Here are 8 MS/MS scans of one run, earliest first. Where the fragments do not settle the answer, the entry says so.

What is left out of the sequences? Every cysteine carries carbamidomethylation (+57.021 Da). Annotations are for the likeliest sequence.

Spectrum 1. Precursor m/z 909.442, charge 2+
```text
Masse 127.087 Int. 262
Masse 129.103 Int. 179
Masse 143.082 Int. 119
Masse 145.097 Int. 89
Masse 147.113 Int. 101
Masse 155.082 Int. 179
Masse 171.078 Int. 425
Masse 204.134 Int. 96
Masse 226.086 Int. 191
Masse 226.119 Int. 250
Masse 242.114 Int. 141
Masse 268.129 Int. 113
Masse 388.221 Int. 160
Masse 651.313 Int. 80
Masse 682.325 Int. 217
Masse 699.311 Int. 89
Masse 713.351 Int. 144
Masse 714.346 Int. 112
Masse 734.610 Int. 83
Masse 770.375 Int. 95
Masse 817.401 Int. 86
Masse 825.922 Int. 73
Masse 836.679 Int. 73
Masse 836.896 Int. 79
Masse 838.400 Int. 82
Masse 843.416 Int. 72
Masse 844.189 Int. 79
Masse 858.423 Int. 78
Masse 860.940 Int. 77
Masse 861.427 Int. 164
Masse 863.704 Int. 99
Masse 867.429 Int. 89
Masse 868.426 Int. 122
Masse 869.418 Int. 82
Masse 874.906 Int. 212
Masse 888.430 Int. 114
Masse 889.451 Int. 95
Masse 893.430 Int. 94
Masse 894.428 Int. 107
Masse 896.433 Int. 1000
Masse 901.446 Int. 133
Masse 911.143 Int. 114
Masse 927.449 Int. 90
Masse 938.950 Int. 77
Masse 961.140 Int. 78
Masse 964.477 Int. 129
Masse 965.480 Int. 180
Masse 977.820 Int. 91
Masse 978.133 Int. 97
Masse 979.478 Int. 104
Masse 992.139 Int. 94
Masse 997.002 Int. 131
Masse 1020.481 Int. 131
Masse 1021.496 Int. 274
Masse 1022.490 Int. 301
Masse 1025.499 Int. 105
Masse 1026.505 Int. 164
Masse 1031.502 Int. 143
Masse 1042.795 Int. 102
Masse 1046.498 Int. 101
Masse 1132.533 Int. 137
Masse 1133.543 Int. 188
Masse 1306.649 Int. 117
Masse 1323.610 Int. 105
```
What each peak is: y(1) +K at 147.113; y(2) +G at 204.134; y(7) at 713.351; y(8) +G at 770.375; y(9) +P at 867.429; y(10) +P at 964.477; y(11) +G at 1021.496; y(1)-H2O at 129.103; y(12)-NH3 at 1132.533; b(8)-H2O at 651.313; y(12)-NH3+i at 1133.543
Best hit: GETGPAGVQGPPGPPGEEGK (very likely)
Formula: C77H120N22O29
Calculated mass: 1816.8592 Da
From protein: Collagen alpha-1(I) chain isoform X1 (COL1A1, A0A6J0TM70)
Location: 439-458
Organism: Pogona vitticeps
Measured neutral mass: 1816.869 Da
Residues the ladder does not order: G1-Q9, P14-E18

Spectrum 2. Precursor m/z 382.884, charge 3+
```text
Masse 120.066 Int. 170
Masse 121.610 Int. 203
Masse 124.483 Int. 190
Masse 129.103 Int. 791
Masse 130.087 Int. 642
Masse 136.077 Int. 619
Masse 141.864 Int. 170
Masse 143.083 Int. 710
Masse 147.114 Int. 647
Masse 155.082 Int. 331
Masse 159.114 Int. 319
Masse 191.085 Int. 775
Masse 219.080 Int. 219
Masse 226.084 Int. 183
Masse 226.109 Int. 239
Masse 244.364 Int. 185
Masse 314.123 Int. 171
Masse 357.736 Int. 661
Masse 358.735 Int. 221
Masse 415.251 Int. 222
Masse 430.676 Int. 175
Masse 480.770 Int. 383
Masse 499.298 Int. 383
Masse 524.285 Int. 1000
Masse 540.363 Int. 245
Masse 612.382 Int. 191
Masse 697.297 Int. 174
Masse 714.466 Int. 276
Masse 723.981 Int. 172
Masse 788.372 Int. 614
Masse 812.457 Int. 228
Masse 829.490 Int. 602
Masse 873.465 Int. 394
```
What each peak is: y(1) +K at 147.114; y(6) at 714.466; y(6)^2 at 357.736; y(7) +D at 829.490; y(7)^2 at 415.251; y(8)^2 +M at 480.770; y(9)^2 +S at 524.285; y(1)-H2O at 129.103; y(1)-NH3 at 130.087; a(2) at 159.114
Best hit: VSMDLRANLK (near certain)
Formula: C48H87N15O15S
Calculated mass: 1145.6227 Da
Measured neutral mass: 1145.630 Da
Residues the ladder does not order: L5-L9

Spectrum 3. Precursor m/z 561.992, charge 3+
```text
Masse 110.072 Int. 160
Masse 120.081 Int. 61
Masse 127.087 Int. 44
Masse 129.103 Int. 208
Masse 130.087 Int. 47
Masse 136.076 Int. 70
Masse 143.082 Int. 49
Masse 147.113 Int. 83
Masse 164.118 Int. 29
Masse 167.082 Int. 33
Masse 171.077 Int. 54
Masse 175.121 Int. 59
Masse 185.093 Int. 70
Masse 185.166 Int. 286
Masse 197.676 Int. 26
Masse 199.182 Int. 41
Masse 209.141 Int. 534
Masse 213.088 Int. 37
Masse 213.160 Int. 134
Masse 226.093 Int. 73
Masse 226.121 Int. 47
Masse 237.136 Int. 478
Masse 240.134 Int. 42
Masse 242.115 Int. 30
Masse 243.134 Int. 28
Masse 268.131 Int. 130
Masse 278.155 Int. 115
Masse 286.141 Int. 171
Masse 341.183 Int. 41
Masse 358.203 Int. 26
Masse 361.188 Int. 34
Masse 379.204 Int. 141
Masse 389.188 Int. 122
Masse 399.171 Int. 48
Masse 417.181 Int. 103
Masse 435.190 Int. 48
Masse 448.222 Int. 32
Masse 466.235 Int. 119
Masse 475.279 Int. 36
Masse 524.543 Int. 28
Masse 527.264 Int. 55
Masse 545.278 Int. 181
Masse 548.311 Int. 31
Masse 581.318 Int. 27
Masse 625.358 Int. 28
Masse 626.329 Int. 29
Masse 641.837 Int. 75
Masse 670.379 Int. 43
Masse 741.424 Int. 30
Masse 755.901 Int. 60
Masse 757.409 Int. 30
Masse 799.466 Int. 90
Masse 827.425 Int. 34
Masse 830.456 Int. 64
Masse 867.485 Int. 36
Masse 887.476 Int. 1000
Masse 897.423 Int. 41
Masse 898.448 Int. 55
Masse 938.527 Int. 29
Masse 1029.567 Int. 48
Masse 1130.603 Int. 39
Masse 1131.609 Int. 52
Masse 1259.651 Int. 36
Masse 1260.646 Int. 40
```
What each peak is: y(1) +K at 147.113; y(4) +AEK at 475.279; y(7) +PQV at 799.466; y(9) +TE at 1029.567; y(10) +T at 1130.603; y(11) +E at 1259.651; b(2) +IV at 213.160; y(1)-H2O at 129.103; y(1)-NH3 at 130.087; b(8)-H2O at 867.485; a(2) at 185.166; y(10)+i at 1131.609; y(11)+i at 1260.646
Best hit: IVVLETTEPQVAEKK (very likely)
Formula: C75H130N18O25
Calculated mass: 1682.9455 Da
From protein: Titin (TTN, A0ABM5EUM0)
Organism: Pogona vitticeps
Measured neutral mass: 1682.954 Da
Residues the ladder does not order: I1-V2, V3-L4, T7-E8, P9-V11, A12-K14

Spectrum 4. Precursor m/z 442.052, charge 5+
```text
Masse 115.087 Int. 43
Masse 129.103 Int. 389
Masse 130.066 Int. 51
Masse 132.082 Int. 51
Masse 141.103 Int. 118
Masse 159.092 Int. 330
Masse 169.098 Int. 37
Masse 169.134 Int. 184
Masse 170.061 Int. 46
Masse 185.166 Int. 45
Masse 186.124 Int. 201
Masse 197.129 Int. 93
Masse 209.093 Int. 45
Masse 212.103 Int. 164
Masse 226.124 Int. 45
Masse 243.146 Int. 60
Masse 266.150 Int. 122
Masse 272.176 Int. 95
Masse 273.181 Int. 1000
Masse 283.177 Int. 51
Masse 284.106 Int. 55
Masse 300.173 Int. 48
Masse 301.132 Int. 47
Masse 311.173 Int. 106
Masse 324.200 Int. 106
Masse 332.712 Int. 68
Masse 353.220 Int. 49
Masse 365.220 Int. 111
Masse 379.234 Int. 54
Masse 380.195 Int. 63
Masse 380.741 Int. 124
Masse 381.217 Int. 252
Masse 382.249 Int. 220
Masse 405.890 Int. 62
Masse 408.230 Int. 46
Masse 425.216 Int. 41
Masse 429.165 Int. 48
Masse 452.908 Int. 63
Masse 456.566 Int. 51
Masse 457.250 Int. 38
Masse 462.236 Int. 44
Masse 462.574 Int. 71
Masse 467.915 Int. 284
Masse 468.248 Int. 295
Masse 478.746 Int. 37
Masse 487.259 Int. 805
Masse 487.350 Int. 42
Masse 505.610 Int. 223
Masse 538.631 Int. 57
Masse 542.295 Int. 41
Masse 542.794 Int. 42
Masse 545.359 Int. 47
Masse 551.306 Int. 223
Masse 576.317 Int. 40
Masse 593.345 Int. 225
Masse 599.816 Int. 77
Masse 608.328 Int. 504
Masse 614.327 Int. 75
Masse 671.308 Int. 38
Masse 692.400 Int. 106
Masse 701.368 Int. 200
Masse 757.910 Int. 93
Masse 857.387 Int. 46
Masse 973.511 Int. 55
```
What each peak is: y(4) at 545.359; y(4)^2 at 273.181; y(6)^2 +TD at 381.217; y(8) +PD at 973.511; y(8)^2 at 487.259; y(9)^2 +K at 551.306; y(10)^2 +N at 608.328; y(10)^3 at 405.890; y(11)^2 +W at 701.368; y(11)^3 at 467.915; y(12)^2 +L at 757.910; y(12)^3 at 505.610; y(13)^3 +V at 538.631; b(2) +GK at 186.124; b(3) +P at 283.177; b(4) +V at 382.249; b(6) +PN at 593.345; y(8)-NH3^2 at 478.746; y(9)-NH3^2 at 542.794; y(10)-NH3^2 at 599.816; b(2)-NH3 at 169.098; b(3)-NH3 at 266.150; b(4)-NH3 at 365.220; b(6)-NH3 at 576.317; PV-CO internal at 169.134; PV internal at 197.129; PN internal at 212.103; NK internal at 243.146; LW-CO internal at 272.176; LW internal at 300.173; WN internal at 301.132; VPN internal at 311.173; PDTD internal at 429.165; immonium W at 159.092; y(11)^3+i at 468.248
Best hit: GKPVPNVLWNKPDTDLRTR (near certain)
Formula: C98H160N30O28
Calculated mass: 2205.2018 Da
From protein: Titin (TTN, A0ABM5EUM0)
Location: 28285-28303
Organism: Pogona vitticeps
Measured neutral mass: 2205.224 Da
Residues the ladder does not order: G1-K2, P5-N6, P12-D13, T14-D15, L16-R19

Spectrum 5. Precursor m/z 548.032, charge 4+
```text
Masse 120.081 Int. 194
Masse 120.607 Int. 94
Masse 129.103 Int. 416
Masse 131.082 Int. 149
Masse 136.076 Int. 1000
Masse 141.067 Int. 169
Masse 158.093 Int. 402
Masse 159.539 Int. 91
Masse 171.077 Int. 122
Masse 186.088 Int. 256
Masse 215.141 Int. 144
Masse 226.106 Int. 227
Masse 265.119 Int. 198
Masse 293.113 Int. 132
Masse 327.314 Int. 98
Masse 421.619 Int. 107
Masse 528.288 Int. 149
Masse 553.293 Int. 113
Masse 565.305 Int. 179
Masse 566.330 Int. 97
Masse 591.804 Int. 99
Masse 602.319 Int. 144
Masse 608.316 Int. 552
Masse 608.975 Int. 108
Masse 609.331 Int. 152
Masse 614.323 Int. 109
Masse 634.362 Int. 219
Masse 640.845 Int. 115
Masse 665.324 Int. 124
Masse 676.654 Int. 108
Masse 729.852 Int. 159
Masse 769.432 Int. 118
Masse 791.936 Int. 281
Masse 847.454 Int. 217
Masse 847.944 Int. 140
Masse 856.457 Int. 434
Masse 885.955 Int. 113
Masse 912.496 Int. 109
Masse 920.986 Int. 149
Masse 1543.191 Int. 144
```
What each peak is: y(2)^2 +NK at 131.082; y(10)^2 at 634.362; y(13)^2 +SLD at 791.936; y(13)^3 at 528.288; y(14)^2 +E at 856.457; y(15)^2 +E at 920.986; y(15)^3 at 614.323; b(2) +NA at 186.088; y(1)-H2O at 129.103; y(14)-H2O^2 at 847.454; y(14)-NH3^2 at 847.944; a(2) at 158.093; TL internal at 215.141; YE-CO internal at 265.119; YE internal at 293.113; immonium Y at 136.076
Best hit: NAYEESLDHLETLKRENK (very likely)
Formula: C93H149N27O34
Calculated mass: 2188.0760 Da
Measured neutral mass: 2188.099 Da
Residues the ladder does not order: N1-A2, S6-D8, H9-E16, N17-K18

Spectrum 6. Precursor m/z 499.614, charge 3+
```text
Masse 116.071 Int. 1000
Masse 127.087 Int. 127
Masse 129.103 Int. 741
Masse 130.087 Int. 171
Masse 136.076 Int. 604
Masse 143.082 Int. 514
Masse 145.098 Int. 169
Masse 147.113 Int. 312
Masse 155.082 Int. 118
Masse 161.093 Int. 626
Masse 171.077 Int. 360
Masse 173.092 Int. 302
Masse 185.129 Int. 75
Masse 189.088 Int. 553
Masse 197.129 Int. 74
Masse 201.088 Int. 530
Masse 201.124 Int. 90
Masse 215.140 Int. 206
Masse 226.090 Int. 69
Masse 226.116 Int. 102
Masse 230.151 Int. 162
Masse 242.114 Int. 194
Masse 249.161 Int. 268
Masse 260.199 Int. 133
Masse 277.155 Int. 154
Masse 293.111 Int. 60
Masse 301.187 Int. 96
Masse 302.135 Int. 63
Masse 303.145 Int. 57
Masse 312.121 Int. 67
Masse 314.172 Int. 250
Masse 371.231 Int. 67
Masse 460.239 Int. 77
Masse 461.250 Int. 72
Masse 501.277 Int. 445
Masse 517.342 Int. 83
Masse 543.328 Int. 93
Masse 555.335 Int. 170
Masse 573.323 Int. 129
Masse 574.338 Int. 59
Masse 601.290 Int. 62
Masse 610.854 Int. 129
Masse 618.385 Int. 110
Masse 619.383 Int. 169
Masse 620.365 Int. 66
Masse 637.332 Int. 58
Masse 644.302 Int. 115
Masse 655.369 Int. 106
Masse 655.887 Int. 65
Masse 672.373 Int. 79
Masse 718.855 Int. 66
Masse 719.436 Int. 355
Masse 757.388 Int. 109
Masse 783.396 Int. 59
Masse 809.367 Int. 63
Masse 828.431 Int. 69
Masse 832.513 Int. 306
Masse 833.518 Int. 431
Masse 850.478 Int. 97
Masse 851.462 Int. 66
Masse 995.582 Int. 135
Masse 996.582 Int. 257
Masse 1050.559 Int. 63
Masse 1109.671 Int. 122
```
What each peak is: y(1) +K at 147.113; y(2) +I at 260.199; y(4) +KE at 517.342; y(5) +T at 618.385; y(6) +T at 719.436; y(7) +L at 832.513; y(8) +Y at 995.582; b(2) +ST at 189.088; y(1)-H2O at 129.103; y(1)-NH3 at 130.087; y(3)-H2O at 371.231; y(5)-NH3^2 at 301.187; b(2)-H2O at 171.077; b(3)-H2O at 242.114; a(2) at 161.093; TAE internal at 302.135; AEL internal at 314.172; TTKE internal at 460.239; immonium Y at 136.076
Best hit: STAELYLTTKEIK (near certain)
Formula: C67H113N15O23
Calculated mass: 1495.8134 Da
From protein: Titin (TTN, A0ABM5EUM0)
Location: 10110-10122
Organism: Pogona vitticeps
Measured neutral mass: 1495.820 Da
Residues the ladder does not order: S1-T2, A3-L5, K10-E11

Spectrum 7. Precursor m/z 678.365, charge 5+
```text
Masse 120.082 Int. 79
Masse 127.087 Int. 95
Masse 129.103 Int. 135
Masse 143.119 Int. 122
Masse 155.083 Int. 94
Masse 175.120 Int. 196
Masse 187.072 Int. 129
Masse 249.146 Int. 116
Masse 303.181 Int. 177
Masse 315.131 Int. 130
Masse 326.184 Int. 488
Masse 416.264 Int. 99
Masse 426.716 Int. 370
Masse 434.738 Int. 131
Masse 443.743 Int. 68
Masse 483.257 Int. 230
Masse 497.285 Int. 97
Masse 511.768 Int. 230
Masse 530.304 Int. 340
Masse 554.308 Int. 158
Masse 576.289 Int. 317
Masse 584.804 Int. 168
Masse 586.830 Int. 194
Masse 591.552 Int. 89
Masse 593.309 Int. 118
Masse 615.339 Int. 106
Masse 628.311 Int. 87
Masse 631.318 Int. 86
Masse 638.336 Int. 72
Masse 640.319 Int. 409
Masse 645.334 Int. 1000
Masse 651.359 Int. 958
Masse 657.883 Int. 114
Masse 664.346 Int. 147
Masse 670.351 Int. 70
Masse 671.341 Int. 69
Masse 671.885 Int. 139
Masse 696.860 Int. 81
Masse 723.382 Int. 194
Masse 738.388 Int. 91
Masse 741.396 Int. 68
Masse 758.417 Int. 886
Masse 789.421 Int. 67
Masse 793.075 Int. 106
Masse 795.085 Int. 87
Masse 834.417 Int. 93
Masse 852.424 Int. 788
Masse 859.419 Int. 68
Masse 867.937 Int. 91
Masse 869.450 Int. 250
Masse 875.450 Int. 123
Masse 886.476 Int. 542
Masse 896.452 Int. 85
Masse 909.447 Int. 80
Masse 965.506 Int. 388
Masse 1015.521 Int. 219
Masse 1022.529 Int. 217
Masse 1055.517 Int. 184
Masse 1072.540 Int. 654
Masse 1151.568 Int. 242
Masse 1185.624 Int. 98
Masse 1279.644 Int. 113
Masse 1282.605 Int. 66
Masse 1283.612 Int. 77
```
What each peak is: y(1) +R at 175.120; y(5) at 497.285; y(5)^2 at 249.146; y(6) +G at 554.308; y(7) +P at 651.359; y(7)^2 at 326.184; y(20)^3 at 631.318; b(12)^2 at 586.830; b(13)^2 +G at 615.339; b(14)^2 +L at 671.885; b(25)^3 at 795.085; b(28)^3 +PSG at 875.450; a(2) at 143.119; GEQ internal at 315.131
Best hit: GLPGLKGHNGLQGLPGIAGHHGEQGPSGIPGPAGPR (very likely)
Formula: C148H235N49O43
Calculated mass: 3386.7708 Da
From protein: Collagen alpha-2(I) chain (COL1A2, A0ABM5GML4)
Location: 999-1034
Organism: Pogona vitticeps
Measured neutral mass: 3386.789 Da
Residues the ladder does not order: G1-Q12, P15-G16, I17-G25, P26-G28, P32-P35

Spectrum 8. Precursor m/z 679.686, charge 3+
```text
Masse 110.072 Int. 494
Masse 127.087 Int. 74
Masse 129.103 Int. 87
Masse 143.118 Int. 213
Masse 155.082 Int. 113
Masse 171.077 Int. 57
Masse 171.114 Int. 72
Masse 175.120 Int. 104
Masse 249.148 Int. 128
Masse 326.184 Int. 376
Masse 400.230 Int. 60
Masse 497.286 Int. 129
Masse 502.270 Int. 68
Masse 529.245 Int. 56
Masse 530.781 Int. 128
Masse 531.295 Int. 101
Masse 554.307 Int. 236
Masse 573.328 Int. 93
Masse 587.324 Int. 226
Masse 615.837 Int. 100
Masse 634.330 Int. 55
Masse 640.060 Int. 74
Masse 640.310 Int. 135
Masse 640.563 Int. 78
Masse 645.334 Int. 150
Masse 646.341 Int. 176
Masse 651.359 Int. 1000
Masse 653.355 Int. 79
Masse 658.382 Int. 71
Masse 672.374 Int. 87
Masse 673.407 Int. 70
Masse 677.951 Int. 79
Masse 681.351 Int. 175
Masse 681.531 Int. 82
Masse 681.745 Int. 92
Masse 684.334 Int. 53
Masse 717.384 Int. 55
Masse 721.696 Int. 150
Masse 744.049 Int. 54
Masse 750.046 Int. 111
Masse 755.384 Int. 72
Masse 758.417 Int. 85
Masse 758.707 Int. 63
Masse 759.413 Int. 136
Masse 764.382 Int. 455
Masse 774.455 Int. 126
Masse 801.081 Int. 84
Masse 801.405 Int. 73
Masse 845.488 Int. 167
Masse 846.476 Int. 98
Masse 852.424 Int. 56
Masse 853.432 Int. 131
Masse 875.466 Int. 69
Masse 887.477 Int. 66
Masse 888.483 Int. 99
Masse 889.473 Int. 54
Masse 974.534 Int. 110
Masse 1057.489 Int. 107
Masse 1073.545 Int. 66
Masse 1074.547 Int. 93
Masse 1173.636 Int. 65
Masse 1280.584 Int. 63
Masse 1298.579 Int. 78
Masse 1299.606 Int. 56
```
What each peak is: y(1) +R at 175.120; y(5) at 645.334; y(6) +I at 758.417; b(8) at 852.424; b(6)-H2O at 634.330; immonium H at 110.072
Best hit: KHADTVAELGEQIDNLQR (toss-up)
Measured neutral mass: 2036.036 Da
Likely interfering peptide: GLPGLKGHNGLQGLPGIAGHHGEQGPSGIPGPAGPR [z=5] - b(2) at 171.114; y(4) at 400.230; y(5) at 497.286; y(6) at 554.307; y(7) at 651.359

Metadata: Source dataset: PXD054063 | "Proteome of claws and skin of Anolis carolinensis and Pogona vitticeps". The study covers Anolis carolinensis and Pogona vitticeps. Sample details: material: back skin. Cleaved with trypsin. Run on Orbitrap Exploris 480, fragmented with HCD.